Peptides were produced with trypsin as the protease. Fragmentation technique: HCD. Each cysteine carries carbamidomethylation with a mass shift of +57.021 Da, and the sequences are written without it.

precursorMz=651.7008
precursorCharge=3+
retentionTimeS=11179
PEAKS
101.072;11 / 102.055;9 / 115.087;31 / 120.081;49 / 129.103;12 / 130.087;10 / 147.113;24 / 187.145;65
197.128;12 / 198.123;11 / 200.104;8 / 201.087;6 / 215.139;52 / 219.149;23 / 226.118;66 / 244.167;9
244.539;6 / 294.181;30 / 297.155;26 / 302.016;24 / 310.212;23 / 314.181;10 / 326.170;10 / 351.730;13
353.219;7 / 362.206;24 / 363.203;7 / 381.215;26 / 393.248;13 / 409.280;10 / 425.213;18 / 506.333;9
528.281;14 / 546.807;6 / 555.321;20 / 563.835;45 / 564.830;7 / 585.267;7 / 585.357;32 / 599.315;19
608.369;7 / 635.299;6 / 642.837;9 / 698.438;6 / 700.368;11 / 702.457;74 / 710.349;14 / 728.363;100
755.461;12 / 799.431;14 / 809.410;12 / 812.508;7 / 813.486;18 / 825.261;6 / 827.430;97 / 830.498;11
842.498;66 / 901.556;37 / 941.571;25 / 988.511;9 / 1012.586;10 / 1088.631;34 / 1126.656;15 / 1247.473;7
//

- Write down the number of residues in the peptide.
  18 amino acid residues.

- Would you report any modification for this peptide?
  The answer is no.

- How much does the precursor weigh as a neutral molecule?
  M = (m/z − 1.00728) × 3 = 1952.081 Da.

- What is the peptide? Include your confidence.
  PPSVFAEVPQAQPVLVFK
Match confidence: 0.99

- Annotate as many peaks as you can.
  101.072 → imm(Q)
102.055 → imm(E)
120.081 → imm(F)
129.103 → y1-H2O
130.087 → y1-NH3
147.113 → y1
197.128 → y3++
198.123 → internal PQ-CO
200.104 → internal QA
201.087 → internal AE
226.118 → internal PQ
294.181 → y2
297.155 → internal PQA
310.212 → internal PVL
326.170 → internal EVP
351.730 → y6++
353.219 → a4
363.203 → b4-H2O
381.215 → b4
393.248 → y3
409.280 → internal PVLV
425.213 → internal PQAQ
506.333 → y4
528.281 → b5
555.321 → y10-NH3++
563.835 → y10++
599.315 → b6
700.368 → a7
702.457 → y6
710.349 → b7-H2O
728.363 → b7
799.431 → a8
809.410 → b8-H2O
813.486 → y7-NH3
827.430 → b8
901.556 → y8
1012.586 → y9-NH3
1126.656 → y10

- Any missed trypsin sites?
  None present.

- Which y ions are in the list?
  y1, y2, y3, y4, y6, y8 and y10.

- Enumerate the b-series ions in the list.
  b4, b5, b6, b7 and b8.